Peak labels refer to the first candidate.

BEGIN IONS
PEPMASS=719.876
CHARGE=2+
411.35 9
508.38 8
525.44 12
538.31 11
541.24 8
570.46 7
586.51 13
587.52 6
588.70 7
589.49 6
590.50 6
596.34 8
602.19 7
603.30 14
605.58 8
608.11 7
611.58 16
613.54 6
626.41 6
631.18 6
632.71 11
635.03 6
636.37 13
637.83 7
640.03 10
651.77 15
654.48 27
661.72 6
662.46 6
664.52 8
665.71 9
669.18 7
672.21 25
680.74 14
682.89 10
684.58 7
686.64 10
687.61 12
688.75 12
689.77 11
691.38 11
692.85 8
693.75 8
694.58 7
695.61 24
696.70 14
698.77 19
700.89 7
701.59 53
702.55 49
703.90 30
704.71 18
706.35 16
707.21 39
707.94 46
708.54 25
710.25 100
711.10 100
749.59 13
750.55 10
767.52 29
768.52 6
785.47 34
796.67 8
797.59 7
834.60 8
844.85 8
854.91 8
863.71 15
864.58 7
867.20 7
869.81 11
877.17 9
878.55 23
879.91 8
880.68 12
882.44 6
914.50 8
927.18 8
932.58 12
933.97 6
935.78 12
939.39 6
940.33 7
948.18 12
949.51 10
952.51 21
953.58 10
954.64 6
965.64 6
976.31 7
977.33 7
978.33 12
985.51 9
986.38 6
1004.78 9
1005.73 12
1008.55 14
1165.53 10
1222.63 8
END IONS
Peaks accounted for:
411.35	y(3)
525.44	y(4)
541.24	b(5)-H2O
636.37	y(5)-H2O
654.48	y(5) or b(6)-H2O
672.21	b(6)
711.10	precursor-H2O^2
767.52	y(6) or b(7)-H2O
785.47	b(7)
880.68	y(7)
914.50	b(8)
1008.55	y(8)
1222.63	y(10)
Best hit: SETLQLLENTYK (very high, 99%)
PTMs: none
Molecular formula: C63H103N15O23
Order not fixed by the main ion series: S1-E2, T3-L4, T10-K12

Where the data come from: Species listed for the study: Bathymodiolus thermophilus and Bathymodiolus azoricus. Experimental condition: material: gill tissue. The digestion used trypsin. Low-resolution MS/MS; allow 0.5 m/z on fragment masses.